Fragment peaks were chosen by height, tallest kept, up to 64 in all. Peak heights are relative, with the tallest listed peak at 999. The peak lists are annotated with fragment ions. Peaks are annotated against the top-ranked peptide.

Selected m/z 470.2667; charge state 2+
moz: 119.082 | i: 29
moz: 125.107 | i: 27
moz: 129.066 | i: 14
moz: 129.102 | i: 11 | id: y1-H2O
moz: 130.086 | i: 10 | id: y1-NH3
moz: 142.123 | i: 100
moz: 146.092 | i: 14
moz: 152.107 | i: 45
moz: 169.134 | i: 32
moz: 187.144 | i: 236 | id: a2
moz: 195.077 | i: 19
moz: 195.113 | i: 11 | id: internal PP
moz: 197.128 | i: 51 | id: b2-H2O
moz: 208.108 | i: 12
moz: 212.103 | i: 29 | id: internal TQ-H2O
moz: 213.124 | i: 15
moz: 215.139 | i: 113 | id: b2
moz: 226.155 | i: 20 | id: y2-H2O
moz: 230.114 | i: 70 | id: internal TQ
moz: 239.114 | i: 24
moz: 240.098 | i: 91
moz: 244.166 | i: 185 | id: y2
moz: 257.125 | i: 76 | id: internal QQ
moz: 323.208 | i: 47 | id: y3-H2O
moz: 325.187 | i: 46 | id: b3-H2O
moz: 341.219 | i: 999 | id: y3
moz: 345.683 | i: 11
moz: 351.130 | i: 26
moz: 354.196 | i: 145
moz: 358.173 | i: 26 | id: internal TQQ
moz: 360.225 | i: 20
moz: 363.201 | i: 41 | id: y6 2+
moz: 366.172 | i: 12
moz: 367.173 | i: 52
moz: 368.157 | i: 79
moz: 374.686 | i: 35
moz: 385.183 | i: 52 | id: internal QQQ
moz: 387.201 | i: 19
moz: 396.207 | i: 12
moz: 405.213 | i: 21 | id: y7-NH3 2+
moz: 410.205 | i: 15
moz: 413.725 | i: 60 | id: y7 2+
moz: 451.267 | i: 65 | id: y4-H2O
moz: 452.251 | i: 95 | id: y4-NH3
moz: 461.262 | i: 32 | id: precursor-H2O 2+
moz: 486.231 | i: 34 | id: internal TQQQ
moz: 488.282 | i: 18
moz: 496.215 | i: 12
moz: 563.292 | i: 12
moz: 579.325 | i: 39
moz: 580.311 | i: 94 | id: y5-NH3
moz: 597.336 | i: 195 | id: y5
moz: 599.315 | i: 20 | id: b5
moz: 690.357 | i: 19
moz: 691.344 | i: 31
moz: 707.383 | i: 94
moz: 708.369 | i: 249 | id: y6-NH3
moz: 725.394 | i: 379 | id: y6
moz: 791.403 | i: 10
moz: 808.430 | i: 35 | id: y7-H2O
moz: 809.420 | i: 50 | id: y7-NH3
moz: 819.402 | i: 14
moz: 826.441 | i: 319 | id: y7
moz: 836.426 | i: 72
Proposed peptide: LTQQQPPK
Est. probability: 99%
PTMs: none | Mass error: +0.3 ppm | Share of listed intensity explained: 76% | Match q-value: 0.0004 | Measured neutral mass: 938.519 Da

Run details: This one is from Streptococcus pneumoniae. Digestion was done with trypsin.